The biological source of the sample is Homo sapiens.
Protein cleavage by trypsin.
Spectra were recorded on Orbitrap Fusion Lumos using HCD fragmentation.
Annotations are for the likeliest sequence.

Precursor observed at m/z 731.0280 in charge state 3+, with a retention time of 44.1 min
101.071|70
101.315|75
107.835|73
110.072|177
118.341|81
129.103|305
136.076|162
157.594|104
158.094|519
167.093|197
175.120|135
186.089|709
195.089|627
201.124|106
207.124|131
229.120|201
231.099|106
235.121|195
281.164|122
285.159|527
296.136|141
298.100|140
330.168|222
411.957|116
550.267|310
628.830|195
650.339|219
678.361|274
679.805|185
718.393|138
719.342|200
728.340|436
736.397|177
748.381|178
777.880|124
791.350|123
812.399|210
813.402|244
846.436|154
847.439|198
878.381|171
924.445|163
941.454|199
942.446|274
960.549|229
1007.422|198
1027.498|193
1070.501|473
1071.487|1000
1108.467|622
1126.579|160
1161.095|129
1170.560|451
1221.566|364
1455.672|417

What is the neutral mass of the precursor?
In daltons, 2190.062, from (m/z − 1.00728) × 3.

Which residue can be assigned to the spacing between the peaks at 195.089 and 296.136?
The residue matching the gap of 101.047 is threonine (T), residue mass 101.048.

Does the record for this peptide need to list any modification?
No.

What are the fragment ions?
791.350 → y6
878.381 → y7 +S
1007.422 → y8 +E
1108.467 → y9 +T
1221.566 → y10 +L
679.805 → y11^2 +H
1455.672 → y12 +P
728.340 → y12^2
777.880 → y13^2 +V
195.089 → b2 +GH
296.136 → b3 +T
736.397 → b7
719.342 → y12-18^2
718.393 → b7-18
942.446 → b17-18^2
167.093 → a2
330.168 → internal-TEV
110.072 → imm. H
136.076 → imm. Y

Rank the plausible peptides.
1. GHTEVIVPHLTESYNSHRD (prob. 99%)

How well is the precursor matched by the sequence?
Calc. m/z 731.0224, error +7.7 ppm.

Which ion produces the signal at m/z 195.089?
m/z 195.089 is assigned as b2, that is, the first 2 residues (GH), charge 1+.

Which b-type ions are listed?
b2, b3 and b7.